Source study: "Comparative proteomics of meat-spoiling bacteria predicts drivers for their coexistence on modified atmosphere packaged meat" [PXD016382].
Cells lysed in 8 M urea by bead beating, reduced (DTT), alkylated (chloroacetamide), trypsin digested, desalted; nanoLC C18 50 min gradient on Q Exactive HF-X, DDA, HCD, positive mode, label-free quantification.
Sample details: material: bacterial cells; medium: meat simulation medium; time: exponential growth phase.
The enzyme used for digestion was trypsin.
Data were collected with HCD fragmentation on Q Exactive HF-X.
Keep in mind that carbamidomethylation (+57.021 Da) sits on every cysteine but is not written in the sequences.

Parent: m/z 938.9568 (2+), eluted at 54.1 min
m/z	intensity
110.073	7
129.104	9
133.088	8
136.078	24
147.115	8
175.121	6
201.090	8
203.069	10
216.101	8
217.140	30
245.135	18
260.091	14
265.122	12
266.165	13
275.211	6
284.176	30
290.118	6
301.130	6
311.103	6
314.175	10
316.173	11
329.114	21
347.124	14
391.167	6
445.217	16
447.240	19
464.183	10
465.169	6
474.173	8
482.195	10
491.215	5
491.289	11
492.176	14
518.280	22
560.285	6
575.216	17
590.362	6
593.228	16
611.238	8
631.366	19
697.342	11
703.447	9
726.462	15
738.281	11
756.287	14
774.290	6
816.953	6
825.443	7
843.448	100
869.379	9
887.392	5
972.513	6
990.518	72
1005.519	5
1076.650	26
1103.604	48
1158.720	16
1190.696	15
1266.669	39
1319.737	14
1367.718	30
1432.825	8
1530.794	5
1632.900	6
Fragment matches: y1 +K (147.115); y2 +H (284.176); y3 +Y (447.240); y4 +A (518.280); y5 +I (631.366); y7 +PD (843.448); y8 +F (990.518); y9 +L (1103.604); y10 +Y (1266.669); y11 +T (1367.718); y12 +Y (1530.794); b2 +SD (203.069); b3 +G (260.091); b4 +S (347.124); b6 +YT (611.238); b8 +YL (887.392); y1-18 (129.104); y2-18 (266.165); y7-18 (825.443); y8-18 (972.513); b4-18 (329.114); b5-18 (492.176); b6-18 (593.228); b7-18 (756.287); b8-18 (869.379); int. YT (265.122); int. PDIAYH (697.342); immonium H (110.073); immonium Y (136.078)
Best match: SDGSYTYLFPDIAYHK, 0.99
PTMs: none | Share of listed intensity explained: 63% | Backbone bonds with an ion: 13 of 15 | Species: Brochothrix thermosphacta
Looks chimeric with: MIAELENPYILVTDKK, 2+, precursor 939.02. Ions: b2 (245.135); y2 (275.211); b3 (316.173); b4 (445.217); y4 (491.289); y5 (590.362); y6 (703.447); y9 (1076.650); y10 (1190.696); y11 (1319.737); y12 (1432.825); y14 (1632.900)